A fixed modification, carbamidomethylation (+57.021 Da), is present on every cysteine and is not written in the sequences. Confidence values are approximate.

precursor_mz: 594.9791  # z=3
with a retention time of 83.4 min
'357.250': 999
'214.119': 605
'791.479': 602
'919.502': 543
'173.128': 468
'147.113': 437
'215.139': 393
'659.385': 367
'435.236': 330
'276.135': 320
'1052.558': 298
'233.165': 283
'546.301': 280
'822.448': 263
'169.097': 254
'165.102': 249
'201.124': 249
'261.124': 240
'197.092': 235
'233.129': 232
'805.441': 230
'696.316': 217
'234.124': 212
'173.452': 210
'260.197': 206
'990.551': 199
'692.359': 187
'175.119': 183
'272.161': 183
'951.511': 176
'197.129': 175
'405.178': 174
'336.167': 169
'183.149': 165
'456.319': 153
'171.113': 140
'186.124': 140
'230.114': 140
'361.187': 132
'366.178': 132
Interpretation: VNFQELTCPTHVPLK
Conf.: 50%
Alternative assignments: VNFQELTCPTHVPIK (prob. 50%)
These differ only by I and L, which have the same mass.
Precursor neutral mass: 1781.915 Da
Fragment assignments for the leading candidate: 147.113 = y1 | 186.124 = a2 | 197.092 = b2-NH3 | 214.119 = b2 | 260.197 = y2 | 336.167 = int PTH | 357.250 = y3 | 361.187 = b3 | 405.178 = int FQE | 435.236 = int PTHV | 456.319 = y4 | 791.479 = y7 | 951.511 = y8 | 1052.558 = y9

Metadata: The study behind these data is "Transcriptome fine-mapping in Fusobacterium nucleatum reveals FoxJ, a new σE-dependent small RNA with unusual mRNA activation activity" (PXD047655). Species sampled: Fusobacterium nucleatum subsp. nucleatum ATCC 23726. Conditions of this sample: strain: ATCC 23726; material: cells; genome: NZ_CP028109.1. Proteins were cut into peptides with trypsin. The fragmentation method was HCD, and the measurements were made on Orbitrap Fusion.